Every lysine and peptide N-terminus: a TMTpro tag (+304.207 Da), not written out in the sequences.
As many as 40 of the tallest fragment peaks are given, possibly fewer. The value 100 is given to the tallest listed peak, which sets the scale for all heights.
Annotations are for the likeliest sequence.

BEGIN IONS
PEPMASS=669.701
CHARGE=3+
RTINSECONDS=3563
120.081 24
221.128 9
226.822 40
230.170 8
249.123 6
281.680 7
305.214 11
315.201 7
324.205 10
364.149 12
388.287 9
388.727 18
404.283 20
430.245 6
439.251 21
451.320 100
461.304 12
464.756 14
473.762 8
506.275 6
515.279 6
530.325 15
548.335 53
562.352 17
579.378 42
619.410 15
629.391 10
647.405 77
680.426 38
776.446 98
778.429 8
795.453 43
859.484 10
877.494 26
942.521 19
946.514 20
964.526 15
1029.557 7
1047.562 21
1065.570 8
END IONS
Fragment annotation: 451.320 -> y1 +K, 579.378 -> y2 +Q, 680.426 -> y3 +T, 795.453 -> y4 +D, 942.521 -> y5 +F, 404.283 -> b1 +V, 461.304 -> b2 +G, 548.335 -> b3 +S, 647.405 -> b4 +V, 776.446 -> b5 +E, 877.494 -> b6 +T, 964.526 -> b7 +S, 1065.570 -> b8 +T, 562.352 -> y2-17, 281.680 -> y2-17^2+, 778.429 -> y4-17, 530.325 -> b3-18, 629.391 -> b4-18, 859.484 -> b6-18, 946.514 -> b7-18, 1047.562 -> b8-18, 619.410 -> a4, 221.128 -> internal-TF-28, 249.123 -> internal-TF, 364.149 -> internal-TFD, 120.081 -> F immonium, 305.214 -> tag ion
Shortlist:
1. VGSVETSTFDTQK (99%)
Modifications: only the fixed ones
Chemical formula: C75[13C]14H145N17[15N]4O30
Monoisotopic mass: 2006.0817 Da
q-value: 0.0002
Precursor neutral mass: 2006.081 Da
Order not fixed by the main ion series: none

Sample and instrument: The protease here was trypsin. Mass spectrometer: Orbitrap Fusion Lumos.